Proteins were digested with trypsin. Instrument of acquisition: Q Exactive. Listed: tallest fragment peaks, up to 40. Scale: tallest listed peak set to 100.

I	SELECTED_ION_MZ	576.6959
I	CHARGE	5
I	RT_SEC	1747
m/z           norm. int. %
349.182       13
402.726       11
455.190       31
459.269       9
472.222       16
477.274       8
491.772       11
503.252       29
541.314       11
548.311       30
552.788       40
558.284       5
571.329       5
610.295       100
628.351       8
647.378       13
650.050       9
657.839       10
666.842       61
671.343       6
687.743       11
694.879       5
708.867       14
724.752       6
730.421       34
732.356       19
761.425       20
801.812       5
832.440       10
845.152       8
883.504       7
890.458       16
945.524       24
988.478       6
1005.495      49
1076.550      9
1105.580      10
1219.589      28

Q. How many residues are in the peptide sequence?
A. Length: 25 residues.

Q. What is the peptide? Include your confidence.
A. WGLDPKEKAMFLMIDVDENVAKSSR
How sure: 0.99

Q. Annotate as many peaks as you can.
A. 349.182 y3, 477.274 y4, 548.311 y5, 647.378 y6, 761.425 y7, 890.458 y8, 1005.495 y9, 503.252 y9++, 552.788 y10++, 1219.589 y11, 610.295 y11++, 666.842 y12++, 732.356 y13++, 472.222 b4, 708.867 b12++, 459.269 y4-H2O, 988.478 y9-NH3, 657.839 y12-H2O++

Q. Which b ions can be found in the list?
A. b4 and b12.

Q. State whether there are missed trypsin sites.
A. Count: 3. Location: after K6, K8 and K22.

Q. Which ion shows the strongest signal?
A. m/z 610.295 is identified as y11++, representing the last 11 residues (DVDENVAKSSR), charge 2+.

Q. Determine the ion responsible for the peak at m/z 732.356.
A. m/z 732.356 = y13++; the last 13 residues (MIDVDENVAKSSR), charge 2+.